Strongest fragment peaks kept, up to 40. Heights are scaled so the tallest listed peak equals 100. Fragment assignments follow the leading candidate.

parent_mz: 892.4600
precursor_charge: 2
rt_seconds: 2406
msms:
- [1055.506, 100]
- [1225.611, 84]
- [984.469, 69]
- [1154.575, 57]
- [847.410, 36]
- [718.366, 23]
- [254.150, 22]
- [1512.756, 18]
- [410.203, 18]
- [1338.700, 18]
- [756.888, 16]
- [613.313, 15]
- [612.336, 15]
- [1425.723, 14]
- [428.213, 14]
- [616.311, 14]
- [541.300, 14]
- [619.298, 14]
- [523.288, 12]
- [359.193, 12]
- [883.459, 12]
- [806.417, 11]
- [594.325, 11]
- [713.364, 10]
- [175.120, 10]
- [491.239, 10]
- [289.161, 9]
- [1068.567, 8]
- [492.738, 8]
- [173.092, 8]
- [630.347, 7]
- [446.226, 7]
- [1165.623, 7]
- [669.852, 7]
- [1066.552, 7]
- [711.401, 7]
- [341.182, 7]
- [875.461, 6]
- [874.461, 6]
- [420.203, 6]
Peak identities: 175.12 = y_1 +R, 289.16 = y_3 +GG, 420.20 = y_4 +M, 491.24 = y_5 +A, 619.30 = y_6 +Q, 718.37 = y_7 +V, 847.41 = y_8 +E, 984.47 = y_9 +H, 492.74 = y_9^2+, 1055.51 = y_10 +A, 1154.58 = y_11 +V, 1225.61 = y_12 +A, 613.31 = y_12^2+, 1338.70 = y_13 +I, 669.85 = y_13^2+, 1425.72 = y_14 +S, 713.36 = y_14^2+, 1512.76 = y_15 +S, 756.89 = y_15^2+, 806.42 = y_16^2+ +V, 173.09 = b_2 +AT, 359.19 = b_4 +VS, 446.23 = b_5 +S, 630.35 = b_7 +IA, 1066.55 = b_11, 1165.62 = b_12 +V, 254.15 = b_3-18, 341.18 = b_4-18, 428.21 = b_5-18, 541.30 = b_6-18, 612.34 = b_7-18, 711.40 = b_8-18, 883.46 = p-18^2+
ID: ATVSSIAVAHEVQAMGGR
P(correct): 0.99
Mass error: +0.4 ppm; Intensity explained: 90%; From protein: Methylenetetrahydrofolate reductase (FRAAL3686, Q0RJI3); Precursor neutral mass: 1782.905 Da

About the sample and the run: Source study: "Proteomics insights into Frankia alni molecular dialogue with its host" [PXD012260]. The specimen is from Frankia alni ACN14a. Experimental condition: strain: ACN14a. Proteins were cut into peptides with trypsin. The mass spectrometer was Q Exactive.